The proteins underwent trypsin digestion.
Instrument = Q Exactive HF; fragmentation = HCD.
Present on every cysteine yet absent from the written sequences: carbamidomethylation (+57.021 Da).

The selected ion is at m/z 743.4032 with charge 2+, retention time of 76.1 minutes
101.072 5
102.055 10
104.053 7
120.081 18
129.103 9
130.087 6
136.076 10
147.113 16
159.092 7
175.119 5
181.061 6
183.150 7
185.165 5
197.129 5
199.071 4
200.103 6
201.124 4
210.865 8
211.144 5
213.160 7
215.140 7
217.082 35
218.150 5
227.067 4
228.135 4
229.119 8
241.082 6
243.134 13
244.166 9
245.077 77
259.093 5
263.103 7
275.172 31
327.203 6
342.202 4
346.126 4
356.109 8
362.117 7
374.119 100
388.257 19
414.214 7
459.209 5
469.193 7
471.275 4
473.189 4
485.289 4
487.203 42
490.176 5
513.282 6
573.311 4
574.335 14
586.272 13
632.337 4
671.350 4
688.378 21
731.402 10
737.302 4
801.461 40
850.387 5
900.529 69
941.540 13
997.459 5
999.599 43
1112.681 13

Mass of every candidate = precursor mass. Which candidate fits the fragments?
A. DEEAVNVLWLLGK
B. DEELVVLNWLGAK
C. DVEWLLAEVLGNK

Option B, DEELVVLNWLGAK. b and y ions that find a matching peak: 4 for A, 14 for B and 1 for C.

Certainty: 0.99
Peak identities:
b3	374.119
b2	245.077
y8	900.529
y9	999.599
b4	487.203
y7	801.461
a2	217.082
y3	275.172
y6	688.378
y4	388.257
y1	147.113
y5	574.335
internal-EL	243.134
b5	586.272
y10	1112.681
imm. E	102.055
y1-H2O	129.103
b3-H2O	356.109
b4-H2O	469.193
imm. W	159.092
internal-EL-CO	215.140
internal-LNW	414.214
internal-LV	213.160
internal-VLNW	513.282
internal-VLN	327.203
internal-EE-H2O	241.082
y1-NH3	130.087
internal-EE	259.093
internal-LV-CO	185.165
y2	218.150
a4	459.209
y2-NH3	201.124
y6-NH3	671.350
internal-LN	228.135
b2-H2O	227.067
internal-ELV	342.202
a3	346.126